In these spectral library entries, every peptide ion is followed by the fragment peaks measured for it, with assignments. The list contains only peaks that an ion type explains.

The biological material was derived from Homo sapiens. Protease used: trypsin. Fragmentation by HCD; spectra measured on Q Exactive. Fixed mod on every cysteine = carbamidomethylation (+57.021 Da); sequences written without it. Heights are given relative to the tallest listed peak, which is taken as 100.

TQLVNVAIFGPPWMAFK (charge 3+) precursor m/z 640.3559
mz:155.082, h:13, ann:GP internal
mz:214.121, h:12, ann:VN internal
mz:230.116, h:37, ann:b2
mz:294.188, h:23, ann:y2
mz:343.203, h:22, ann:b3
mz:365.218, h:9, ann:y3
mz:390.204, h:11, ann:y6²⁺
mz:438.731, h:71, ann:y7²⁺
mz:442.267, h:12, ann:b4
mz:496.263, h:25, ann:y4
mz:538.311, h:9, ann:b5-H2O
mz:556.312, h:30, ann:b5
mz:583.278, h:13, ann:PPWMA internal
mz:637.367, h:8, ann:b6-H2O
mz:638.356, h:15, ann:b6-NH3
mz:655.386, h:52, ann:b6
mz:708.412, h:12, ann:b7-H2O
mz:709.399, h:29, ann:b7-NH3
mz:726.421, h:50, ann:b7
mz:779.397, h:54, ann:y6
mz:839.512, h:19, ann:b8
mz:876.455, h:100, ann:y7
mz:933.476, h:83, ann:y8
mz:1080.545, h:60, ann:y9
How sure: 99%

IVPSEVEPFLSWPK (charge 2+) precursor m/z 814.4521
mz:120.082, h:100, ann:immonium F
mz:129.104, h:36, ann:y1-H2O
mz:147.115, h:20, ann:y1
mz:159.094, h:15, ann:immonium W
mz:185.168, h:34, ann:a2
mz:213.162, h:19, ann:b2
mz:244.169, h:25, ann:y2
mz:413.218, h:17, ann:y3-NH3
mz:517.283, h:15, ann:y4
mz:542.254, h:24, ann:PSEVE internal
mz:708.360, h:43, ann:y12²⁺
mz:874.483, h:71, ann:y7
mz:1003.514, h:40, ann:y8
mz:1102.586, h:27, ann:y9
mz:1231.660, h:14, ann:y10
mz:1318.680, h:33, ann:y11
mz:1415.749, h:24, ann:y12
How sure: 99%